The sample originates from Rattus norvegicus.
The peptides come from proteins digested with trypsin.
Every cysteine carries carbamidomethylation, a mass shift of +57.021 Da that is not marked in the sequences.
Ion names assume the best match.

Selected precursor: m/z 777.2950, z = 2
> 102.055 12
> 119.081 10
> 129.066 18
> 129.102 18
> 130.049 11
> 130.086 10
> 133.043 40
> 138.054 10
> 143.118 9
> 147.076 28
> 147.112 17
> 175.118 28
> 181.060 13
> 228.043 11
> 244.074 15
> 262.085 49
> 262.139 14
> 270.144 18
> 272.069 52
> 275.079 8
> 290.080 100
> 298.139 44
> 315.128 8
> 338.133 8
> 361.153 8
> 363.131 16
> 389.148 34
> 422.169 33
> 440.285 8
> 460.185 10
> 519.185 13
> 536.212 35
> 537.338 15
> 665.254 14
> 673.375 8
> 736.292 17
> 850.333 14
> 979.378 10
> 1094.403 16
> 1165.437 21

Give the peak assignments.
147.112 (y1); 262.139 (y2); 422.169 (y3); 536.212 (y4); 665.254 (y5); 736.292 (y6); 850.333 (y7); 979.378 (y8); 1094.403 (y9); 1165.437 (y10); 130.049 (b1); 290.080 (b2); 389.148 (b3); 460.185 (b4); 129.102 (y1-H2O); 130.086 (y1-NH3); 519.185 (y4-NH3); 272.069 (b2-H2O); 102.055 (a1); 262.085 (a2); 361.153 (a3); 275.079 (internal NC); 315.128 (internal ENA); 133.043 (imm(C(cam)))

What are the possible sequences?
[Formyl]-TCVADENAENCDK (highly likely, 90%)

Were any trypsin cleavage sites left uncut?
Missed cleavages: none.

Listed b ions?
b1, b2, b3 and b4.

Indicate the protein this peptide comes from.
Albumin (Alb, P02770), residues 76 to 88.